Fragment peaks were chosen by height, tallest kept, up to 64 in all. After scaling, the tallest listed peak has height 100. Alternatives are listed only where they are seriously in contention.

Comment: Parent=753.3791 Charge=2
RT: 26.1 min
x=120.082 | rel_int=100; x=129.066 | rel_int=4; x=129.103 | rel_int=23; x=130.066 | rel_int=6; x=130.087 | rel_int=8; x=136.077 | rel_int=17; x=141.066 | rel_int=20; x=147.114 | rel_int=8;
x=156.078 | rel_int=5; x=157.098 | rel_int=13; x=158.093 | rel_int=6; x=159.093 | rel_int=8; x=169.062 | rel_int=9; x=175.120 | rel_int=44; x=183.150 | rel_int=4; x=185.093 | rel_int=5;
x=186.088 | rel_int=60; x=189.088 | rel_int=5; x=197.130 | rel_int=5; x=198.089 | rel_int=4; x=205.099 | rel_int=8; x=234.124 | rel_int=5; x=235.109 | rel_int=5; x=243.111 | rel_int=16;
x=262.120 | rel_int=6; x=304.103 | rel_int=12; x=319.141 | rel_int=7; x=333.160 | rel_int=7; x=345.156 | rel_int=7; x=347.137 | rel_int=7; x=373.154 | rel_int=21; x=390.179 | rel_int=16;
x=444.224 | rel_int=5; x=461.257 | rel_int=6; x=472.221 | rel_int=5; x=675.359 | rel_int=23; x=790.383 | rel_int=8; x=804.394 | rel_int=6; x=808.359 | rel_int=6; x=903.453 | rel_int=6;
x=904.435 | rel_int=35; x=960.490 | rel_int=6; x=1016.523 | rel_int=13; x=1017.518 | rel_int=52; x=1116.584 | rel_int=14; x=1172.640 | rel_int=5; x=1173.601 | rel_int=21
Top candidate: ANFGVLNDWQK(+58.01)R
P(correct): 70%
Lower-ranked matches: none of these, 30%
Neutral mass: 1504.744 Da
Assigned peaks: 120.082 is imm F | 129.103 is int(GV-CO) | 157.098 is int(GV) | 158.093 is a2 | 159.093 is imm W | 169.062 is b2-NH3 | 175.120 is y1 | 186.088 is b2 | 205.099 is int(FG) | 234.124 is int(NF-CO) | 262.120 is int(NF) | 319.141 is int(NFG) | 333.160 is b3 | 373.154 is b4-NH3 | 390.179 is b4 | 472.221 is b5-NH3 | 675.359 is y4 | 790.383 is y5 | 904.435 is y6 | 1017.518 is y7 | 1116.584 is y8 | 1173.601 is y9

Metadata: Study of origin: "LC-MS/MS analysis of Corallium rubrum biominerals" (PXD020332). The sample under study is from Corallium rubrum. Experimental condition: material: sclerites; extract: insoluble organic matrix (acetic acid insoluble); setting: aquarium-cultured colonies, 18 °C seawater. Protease: trypsin. Spectrometer: Q Exactive HF.